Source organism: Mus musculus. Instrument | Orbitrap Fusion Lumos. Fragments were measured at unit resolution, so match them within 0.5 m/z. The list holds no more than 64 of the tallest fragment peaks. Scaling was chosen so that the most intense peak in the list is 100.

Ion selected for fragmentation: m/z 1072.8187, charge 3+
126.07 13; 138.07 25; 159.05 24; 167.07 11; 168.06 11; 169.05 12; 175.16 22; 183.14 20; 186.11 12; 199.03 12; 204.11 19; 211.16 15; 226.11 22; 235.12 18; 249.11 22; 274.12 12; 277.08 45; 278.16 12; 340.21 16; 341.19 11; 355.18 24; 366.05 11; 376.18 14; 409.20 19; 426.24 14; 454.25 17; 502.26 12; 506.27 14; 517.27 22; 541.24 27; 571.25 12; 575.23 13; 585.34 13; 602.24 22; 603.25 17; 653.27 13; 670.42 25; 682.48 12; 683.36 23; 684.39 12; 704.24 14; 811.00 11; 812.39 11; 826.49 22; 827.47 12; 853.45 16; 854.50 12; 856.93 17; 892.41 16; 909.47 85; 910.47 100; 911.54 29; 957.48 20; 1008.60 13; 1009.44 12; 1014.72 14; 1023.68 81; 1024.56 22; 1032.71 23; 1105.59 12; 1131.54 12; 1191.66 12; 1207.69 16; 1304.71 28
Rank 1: none found
Neutral mass: 3215.434 Da